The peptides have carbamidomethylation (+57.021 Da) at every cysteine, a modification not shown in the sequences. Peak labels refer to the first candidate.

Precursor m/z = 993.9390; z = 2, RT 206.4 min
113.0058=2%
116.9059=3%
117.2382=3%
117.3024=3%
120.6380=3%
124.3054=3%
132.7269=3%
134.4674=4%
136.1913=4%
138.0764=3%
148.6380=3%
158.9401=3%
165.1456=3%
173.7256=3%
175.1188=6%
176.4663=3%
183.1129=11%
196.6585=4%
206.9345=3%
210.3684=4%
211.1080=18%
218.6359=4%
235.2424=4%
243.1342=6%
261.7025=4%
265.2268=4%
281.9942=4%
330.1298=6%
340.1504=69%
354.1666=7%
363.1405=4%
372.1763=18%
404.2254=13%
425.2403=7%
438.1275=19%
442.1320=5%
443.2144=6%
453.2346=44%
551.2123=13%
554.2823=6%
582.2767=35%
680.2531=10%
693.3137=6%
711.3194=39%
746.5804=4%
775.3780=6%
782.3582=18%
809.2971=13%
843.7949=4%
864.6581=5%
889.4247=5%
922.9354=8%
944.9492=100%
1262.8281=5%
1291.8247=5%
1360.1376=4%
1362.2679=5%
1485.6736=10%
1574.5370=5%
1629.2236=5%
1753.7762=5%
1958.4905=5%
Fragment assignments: 175.1188 [y1], 453.2346 [y3], 582.2767 [y4], 693.3137 [y5-H2O], 711.3194 [y5], 944.9492 [precursor-H3PO4^2]
Possible peptides:
- LVS[Phospho]RNIY[Phospho]NREEFMR - very weak
Observed mass: 1985.863 Da

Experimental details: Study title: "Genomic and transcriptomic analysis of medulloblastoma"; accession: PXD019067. Material from Mus musculus was analysed. The sample: material: cerebellar neural progenitor cells (primary culture); extract: phosphopeptides. The peptides result from digestion with trypsin. Measured on LTQ Orbitrap Elite.